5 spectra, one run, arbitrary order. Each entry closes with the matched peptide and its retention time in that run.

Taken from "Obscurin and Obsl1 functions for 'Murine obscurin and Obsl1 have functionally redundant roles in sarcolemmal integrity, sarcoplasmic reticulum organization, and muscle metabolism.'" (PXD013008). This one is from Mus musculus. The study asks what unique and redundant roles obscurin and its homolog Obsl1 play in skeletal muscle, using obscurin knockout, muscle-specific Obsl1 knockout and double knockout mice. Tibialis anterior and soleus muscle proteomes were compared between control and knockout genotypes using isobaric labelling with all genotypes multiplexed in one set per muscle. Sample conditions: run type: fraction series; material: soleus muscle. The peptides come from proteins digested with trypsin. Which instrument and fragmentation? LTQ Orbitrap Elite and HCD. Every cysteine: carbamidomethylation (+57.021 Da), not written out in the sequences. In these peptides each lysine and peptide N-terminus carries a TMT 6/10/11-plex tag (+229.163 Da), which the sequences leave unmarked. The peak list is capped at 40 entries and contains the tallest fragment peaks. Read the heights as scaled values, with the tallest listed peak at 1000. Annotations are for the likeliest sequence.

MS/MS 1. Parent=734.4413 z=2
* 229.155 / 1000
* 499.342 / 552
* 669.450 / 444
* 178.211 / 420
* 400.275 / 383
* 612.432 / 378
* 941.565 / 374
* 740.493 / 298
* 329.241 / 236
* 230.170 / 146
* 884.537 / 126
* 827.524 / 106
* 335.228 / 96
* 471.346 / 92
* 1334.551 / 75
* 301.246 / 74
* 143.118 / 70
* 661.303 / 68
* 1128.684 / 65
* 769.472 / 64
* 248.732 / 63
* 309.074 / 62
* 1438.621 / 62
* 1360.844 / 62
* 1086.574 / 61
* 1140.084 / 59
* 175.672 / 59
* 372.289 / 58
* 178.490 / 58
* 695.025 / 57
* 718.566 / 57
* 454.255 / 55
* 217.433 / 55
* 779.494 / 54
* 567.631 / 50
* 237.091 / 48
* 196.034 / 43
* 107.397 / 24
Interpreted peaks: y2+ +PL at 229.155; b1+ +V at 329.241; b2+ +A at 400.275; b3+ +V at 499.342; b4+ +L at 612.432; b5+ +G at 669.450; b6+ +A at 740.493; b7+ +S at 827.524; b8+ +G at 884.537; b9+ +G at 941.565; a1+ at 301.246; a3+ at 471.346; intact tag at 230.170
Suggested sequence: VAVLGASGGIGQPL
Posterior probability: 0.99
RT: 63.2 min

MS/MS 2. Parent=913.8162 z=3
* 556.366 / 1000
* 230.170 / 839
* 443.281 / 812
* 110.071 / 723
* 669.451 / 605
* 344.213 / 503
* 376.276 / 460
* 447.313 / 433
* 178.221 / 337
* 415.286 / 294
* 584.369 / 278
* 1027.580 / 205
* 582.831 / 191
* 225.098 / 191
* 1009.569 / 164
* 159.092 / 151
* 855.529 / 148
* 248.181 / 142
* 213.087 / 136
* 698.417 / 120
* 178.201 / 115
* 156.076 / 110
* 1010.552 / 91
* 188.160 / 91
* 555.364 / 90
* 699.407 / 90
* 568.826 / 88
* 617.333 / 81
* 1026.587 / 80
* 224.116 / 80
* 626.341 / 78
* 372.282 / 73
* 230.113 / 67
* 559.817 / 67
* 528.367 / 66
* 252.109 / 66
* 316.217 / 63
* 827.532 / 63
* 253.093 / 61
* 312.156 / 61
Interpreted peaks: y1+ +K at 376.276; y2+ +A at 447.313; y3+ +H at 584.369; y4+ +N at 698.417; y7+ +PDV at 1009.569; b1+ +N at 344.213; b2+ +V at 443.281; b3+ +I at 556.366; b4+ +I at 669.451; b5+ +W at 855.529; b7+ +GN(deam) at 1027.580; b9++ +HS at 626.341; b7-NH3+ at 1010.552; b9-H2O++ at 617.333; a1+ at 316.217; a2+ at 415.286; a3+ at 528.367; a5+ at 827.532; int. PD at 213.087; int. NH-CO at 224.116; int. HS at 225.098; int. TQ at 230.113; int. NH at 252.109; int. N(deam)H at 253.093; int. PDV at 312.156; imm. H at 110.071; imm. W at 159.092; intact tag at 230.170
Suggested sequence: NVIIWGN(deam)HSSTQYPDVNHAK
Posterior probability: 0.95
RT: 44.6 min

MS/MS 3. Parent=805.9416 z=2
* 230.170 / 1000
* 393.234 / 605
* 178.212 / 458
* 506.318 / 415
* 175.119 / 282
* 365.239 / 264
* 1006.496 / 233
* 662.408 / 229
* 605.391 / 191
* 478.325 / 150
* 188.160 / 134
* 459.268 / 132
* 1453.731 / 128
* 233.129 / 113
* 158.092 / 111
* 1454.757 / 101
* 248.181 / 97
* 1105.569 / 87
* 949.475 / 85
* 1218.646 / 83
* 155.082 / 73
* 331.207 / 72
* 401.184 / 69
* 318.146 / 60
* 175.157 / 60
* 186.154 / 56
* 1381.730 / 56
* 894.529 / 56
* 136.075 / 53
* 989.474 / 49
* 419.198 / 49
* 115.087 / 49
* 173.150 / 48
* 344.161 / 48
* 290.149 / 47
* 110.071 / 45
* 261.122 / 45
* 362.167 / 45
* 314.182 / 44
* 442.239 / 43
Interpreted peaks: y1+ +R at 175.119; y3+ +GV at 331.207; y4+ +Q at 459.268; y8+ at 949.475; y9+ +G at 1006.496; y10+ +V at 1105.569; y11+ +L at 1218.646; b1+ +Y at 393.234; b2+ +L at 506.318; b3+ +V at 605.391; b4+ +G at 662.408; y1-NH3+ at 158.092; y3-NH3+ at 314.182; y4-NH3+ at 442.239; y9-NH3+ at 989.474; a1+ at 365.239; a2+ at 478.325; int. GP at 155.082; int. PY-CO at 233.129; int. PY at 261.122; int. GPY at 318.146; imm. Y at 136.075; intact tag at 230.170
Suggested sequence: YLVGPYTEQGVR
Posterior probability: 0.99
RT: 41.3 min

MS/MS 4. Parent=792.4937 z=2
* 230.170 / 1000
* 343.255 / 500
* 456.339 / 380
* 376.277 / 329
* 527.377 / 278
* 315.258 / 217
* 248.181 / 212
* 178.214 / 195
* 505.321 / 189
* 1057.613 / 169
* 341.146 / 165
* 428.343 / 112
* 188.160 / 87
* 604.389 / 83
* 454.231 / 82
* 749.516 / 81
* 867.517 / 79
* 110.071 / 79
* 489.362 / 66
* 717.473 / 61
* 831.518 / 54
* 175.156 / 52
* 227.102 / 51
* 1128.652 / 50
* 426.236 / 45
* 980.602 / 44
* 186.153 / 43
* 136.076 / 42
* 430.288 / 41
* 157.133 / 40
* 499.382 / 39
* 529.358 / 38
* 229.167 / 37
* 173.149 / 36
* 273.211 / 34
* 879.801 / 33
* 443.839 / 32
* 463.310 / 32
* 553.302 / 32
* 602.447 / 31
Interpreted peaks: y1+ +K at 376.277; y2+ +E at 505.321; y3+ +V at 604.389; y4+ +L at 717.473; y5+ +N at 831.518; y7+ +PE at 1057.613; y8+ +A at 1128.652; b1+ +L at 343.255; b2+ +L at 456.339; b3+ +A at 527.377; b6+ +PEN at 867.517; b7+ +L at 980.602; a1+ at 315.258; a2+ at 428.343; a3+ at 499.382; int. PE at 227.102; int. PEN at 341.146; int. PENL at 454.231; int. PENLV at 553.302; intact tag at 230.170
Suggested sequence: LLAPENLVEK
Posterior probability: 0.99
RT: 59.4 min

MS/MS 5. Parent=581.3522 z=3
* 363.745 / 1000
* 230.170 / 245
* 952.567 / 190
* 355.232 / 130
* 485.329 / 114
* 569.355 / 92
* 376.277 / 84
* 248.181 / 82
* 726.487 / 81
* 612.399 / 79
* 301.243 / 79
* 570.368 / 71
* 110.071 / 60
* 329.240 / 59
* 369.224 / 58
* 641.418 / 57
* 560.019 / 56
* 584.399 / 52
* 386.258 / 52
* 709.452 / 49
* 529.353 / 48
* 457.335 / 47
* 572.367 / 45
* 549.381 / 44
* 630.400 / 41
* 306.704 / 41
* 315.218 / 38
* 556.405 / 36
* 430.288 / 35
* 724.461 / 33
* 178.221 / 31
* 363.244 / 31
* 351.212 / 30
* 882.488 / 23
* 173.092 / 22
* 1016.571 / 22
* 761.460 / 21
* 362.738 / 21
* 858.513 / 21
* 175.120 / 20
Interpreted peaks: y1+ +K at 376.277; y3++ +PR at 315.218; y4+ +P at 726.487; y4++ at 363.745; b1+ +V at 329.240; b2+ +G at 386.258; b3+ +V at 485.329; b4+ +V at 584.399; b5+ +G at 641.418; b8+ +M(ox)LD at 1016.571; y3-NH3+ at 612.399; y3-NH3++ at 306.704; y4-NH3+ at 709.452; y4-NH3++ at 355.232; b6-CH4SO+ at 724.461; b8-CH4SO+ at 952.567; a1+ at 301.243; a3+ at 457.335; a4+ at 556.405; p-CH4SO+++ at 560.019; int. PPR at 351.212; intact tag at 230.170
Suggested sequence: VGVVGM(ox)LDPPRK
Posterior probability: 0.99
RT: 41.0 min